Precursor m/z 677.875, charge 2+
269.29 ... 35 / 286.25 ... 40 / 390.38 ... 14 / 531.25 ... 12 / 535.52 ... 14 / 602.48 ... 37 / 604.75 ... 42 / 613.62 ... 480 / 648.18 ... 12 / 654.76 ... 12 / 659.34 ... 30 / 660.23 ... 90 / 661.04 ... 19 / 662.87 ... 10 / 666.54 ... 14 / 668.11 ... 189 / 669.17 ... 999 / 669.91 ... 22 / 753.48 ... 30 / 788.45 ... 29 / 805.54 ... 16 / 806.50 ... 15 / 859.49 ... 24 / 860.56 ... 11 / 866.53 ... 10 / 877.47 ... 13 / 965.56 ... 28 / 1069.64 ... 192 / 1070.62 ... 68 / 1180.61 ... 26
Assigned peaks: 602.48 y5; 788.45 y7 +GE; 859.49 y8 +A; 1069.64 y10 +PL; 613.62 y11^2 +R; 753.48 b7; 866.53 b8 +I; 965.56 b9 +V; 1180.61 b11 +SQ; 269.29 b2-17; 669.17 precursor-18^2; 860.56 y8+i; 1070.62 y10+i
Ranked matches:
#1 ERPLAGEIVSQR, secure, 99%
Modified residues: none
Calculated monoisotopic mass: 1353.7365 Da
Intensity explained: 78%
Backbone bonds with an ion: 8 of 11
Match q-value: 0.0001
Precursor neutral mass: 1353.735 Da
Stretches of unproven order: P3-L4, G6-E7, S10-Q11

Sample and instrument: The study covers Bathymodiolus thermophilus and Bathymodiolus azoricus. Conditions of this sample: material: gill tissue. Digestion protease: trypsin. Expect fragment mass errors of up to 0.5 m/z.